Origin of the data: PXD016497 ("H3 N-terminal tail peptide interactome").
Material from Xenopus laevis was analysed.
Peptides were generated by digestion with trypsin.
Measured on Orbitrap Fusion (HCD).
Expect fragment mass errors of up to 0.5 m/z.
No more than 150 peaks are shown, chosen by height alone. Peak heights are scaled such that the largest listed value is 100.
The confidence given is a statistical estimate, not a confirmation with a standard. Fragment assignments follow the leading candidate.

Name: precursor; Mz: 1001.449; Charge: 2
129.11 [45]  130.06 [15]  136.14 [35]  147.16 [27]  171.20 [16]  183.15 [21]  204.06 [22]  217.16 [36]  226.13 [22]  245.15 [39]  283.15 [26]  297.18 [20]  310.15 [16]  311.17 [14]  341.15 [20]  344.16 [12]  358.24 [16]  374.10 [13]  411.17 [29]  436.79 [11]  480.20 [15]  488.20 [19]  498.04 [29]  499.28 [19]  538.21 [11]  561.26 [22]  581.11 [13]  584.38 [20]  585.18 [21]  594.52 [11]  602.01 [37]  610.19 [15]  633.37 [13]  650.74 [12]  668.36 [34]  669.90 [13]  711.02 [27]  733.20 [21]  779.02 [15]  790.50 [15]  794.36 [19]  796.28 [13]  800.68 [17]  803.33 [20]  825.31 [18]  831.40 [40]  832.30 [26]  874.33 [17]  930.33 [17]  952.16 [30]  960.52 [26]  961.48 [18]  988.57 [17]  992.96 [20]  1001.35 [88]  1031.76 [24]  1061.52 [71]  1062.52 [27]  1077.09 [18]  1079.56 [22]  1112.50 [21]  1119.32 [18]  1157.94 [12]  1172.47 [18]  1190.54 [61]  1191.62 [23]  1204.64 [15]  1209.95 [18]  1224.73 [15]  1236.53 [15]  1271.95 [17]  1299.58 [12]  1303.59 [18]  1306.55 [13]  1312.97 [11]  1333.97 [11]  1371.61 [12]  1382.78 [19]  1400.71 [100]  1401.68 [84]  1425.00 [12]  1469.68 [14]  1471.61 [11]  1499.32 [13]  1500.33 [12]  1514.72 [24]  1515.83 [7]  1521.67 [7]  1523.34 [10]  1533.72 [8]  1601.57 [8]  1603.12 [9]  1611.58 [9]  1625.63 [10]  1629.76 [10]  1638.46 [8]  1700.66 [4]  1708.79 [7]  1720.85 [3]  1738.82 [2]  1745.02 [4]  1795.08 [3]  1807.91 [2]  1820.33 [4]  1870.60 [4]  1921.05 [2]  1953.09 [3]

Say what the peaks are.
| m/z | ion |
|---|---|
| 147.16 | y1+ +K |
| 310.15 | y2+ +Y |
| 411.17 | y3+ +T |
| 668.36 | y6+ +GLS |
| 831.40 | y7+ +Y |
| 960.52 | y8+ +E |
| 1061.52 | y9+ +T |
| 1190.54 | y10+ +E |
| 1303.59 | y11+ +L |
| 1400.71 | y12+ +P |
| 1514.72 | y13+ +N |
| 245.15 | b2+ +DE |
| 374.10 | b3+ +E |
| 488.20 | b4+ +N |
| 602.01 | b5+ +N |
| 129.11 | y1-H2O+ |
| 480.20 | y4-H2O+ |
| 585.18 | b5-NH3+ |
| 794.36 | b7-H2O+ |
| 217.16 | a2+ |
| 1306.55 | a11+ |
| 136.14 | immonium Y |
| 832.30 | y7+ iso1 |
| 961.48 | y8+ iso1 |
| 1062.52 | y9+ iso1 |
| 1191.62 | y10+ iso1 |
| 1401.68 | y12+ iso1 |
| 1515.83 | y13+ iso1 |

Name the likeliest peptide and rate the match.
DEENNPLETEYGLSTYK - 99%

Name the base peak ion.
The ion y12+ accounts for m/z 1400.71: the last 12 residues (PLETEYGLSTYK), charge 1+.